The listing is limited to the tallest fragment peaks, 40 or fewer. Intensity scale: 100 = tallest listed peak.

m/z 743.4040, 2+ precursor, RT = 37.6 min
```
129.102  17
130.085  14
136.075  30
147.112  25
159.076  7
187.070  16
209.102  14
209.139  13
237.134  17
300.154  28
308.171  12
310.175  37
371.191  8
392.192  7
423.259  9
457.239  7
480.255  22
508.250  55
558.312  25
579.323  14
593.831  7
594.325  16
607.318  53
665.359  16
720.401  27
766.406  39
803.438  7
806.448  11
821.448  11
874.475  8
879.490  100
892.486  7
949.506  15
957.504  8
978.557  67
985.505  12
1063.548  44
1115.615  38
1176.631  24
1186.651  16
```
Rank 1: DALAHVITAGNLYK
P(correct): 99%
Alternative assignments: none found
Explained intensity: 95% | Cleavages seen: 12 of 13 | Precursor neutral mass: 1484.793 Da | Stretches of unproven order: D1-A2
Peak labels:
879.490: y8+
978.557: y9+
508.250: b5+
607.318: b6+
1063.548: b11+
766.406: y7+
1115.615: y10+
310.175: y2+
136.075: imm Y
300.154: b3+
720.401: b7+
558.312: y10++
147.112: y1+
1176.631: b12+
480.255: a5+
237.134: HV internal
129.102: y1-H2O+
187.070: b2+
665.359: y6+
594.325: y5+
1186.651: y11+
949.506: b10+
130.085: y1-NH3+
579.323: a6+
209.102: AH internal
209.139: HV-CO internal
308.171: AHV internal
821.448: b8+
423.259: y3+
874.475: b9-H2O+
371.191: b4+
803.438: b8-H2O+
593.831: y11++
159.076: a2+
892.486: b9+

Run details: Organism(s): Flavobacterium johnsoniae UW101. Sample details: strain: UW101; extract: SDS-PAGE gel bands, trypsin digest. Enzyme used for proteolysis: trypsin. MS instrument: Orbitrap Fusion Lumos.